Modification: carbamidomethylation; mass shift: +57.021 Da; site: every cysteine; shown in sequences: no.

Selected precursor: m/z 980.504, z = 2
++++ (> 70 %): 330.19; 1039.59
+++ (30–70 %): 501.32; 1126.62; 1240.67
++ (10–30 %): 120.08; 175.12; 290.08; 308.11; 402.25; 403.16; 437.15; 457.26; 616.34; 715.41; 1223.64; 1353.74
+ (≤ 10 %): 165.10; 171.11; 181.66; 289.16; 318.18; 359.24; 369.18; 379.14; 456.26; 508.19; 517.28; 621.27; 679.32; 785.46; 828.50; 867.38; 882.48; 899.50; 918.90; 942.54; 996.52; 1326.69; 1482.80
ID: VAFCELNSPNLVDVLNR
ID confidence: confident, 99%
Runners-up: n/a
Formula: C85H138N24O27S; Calculated monoisotopic mass: 1958.9884 Da; Explained intensity: 69%; Bond coverage: 15 of 16; Source protein: Ferrochelatase Che1 (che1, P71751); Organism: Mycobacterium tuberculosis; Precursor neutral mass: 1958.993 Da; Stretches of unproven order: V1-A2
Peak annotations:
- imm. F, 120.08
- b(2), 171.11
- y(1), 175.12
- y(2), 289.16
- int. CE, 290.08
- int. FC, 308.11
- b(3), 318.18
- int. AFC, 379.14
- y(3), 402.25
- int. CEL, 403.16
- int. FCE, 437.15
- y(4), 501.32
- int. AFCE, 508.19
- y(5), 616.34
- y(6), 715.41
- y(7), 828.50
- y(8), 942.54
- y(9), 1039.59
- y(10), 1126.62
- y(11)-NH3, 1223.64
- y(11), 1240.67
- y(12), 1353.74
- y(13), 1482.80

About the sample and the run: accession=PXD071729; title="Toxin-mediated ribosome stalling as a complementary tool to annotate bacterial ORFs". Organism of origin: Mycobacterium tuberculosis H37Rv. Digest: trypsin. The experiment used Orbitrap Eclipse as its mass spectrometer.